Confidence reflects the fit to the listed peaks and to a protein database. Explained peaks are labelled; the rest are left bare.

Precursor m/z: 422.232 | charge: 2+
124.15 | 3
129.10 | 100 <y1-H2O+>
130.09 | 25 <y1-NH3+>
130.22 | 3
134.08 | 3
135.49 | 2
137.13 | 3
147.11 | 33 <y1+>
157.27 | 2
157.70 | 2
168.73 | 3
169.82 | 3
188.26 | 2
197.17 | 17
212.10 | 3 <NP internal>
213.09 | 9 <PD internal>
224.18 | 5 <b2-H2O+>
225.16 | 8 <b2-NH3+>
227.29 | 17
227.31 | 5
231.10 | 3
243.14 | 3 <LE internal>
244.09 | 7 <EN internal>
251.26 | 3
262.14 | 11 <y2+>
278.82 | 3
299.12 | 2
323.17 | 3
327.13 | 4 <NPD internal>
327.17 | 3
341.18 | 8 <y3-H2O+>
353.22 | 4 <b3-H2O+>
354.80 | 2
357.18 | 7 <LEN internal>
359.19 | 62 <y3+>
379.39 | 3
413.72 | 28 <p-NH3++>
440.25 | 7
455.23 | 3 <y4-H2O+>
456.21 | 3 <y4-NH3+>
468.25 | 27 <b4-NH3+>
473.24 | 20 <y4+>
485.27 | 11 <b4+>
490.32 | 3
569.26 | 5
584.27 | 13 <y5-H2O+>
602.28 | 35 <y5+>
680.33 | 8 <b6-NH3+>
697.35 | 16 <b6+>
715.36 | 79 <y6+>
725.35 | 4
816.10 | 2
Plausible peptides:
1. KLENPDK - almost certain
Elemental formula: C36H62N10O13 | Calculated mass: 842.4498 Da | Intensity explained: 83% | Bonds covered: 6 of 6 | Measured neutral mass: 842.449 Da

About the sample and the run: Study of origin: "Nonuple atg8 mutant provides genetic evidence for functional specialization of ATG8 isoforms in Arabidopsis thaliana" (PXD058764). Taxonomy: Arabidopsis thaliana. Recorded for this sample: strain: Col-0; material: seedlings, 7-day-old; extract: streptavidin pull-down of biotinylated proteins, on-bead trypsin digest. Digest: trypsin. Instrument: Orbitrap Exploris 480; fragmentation: HCD.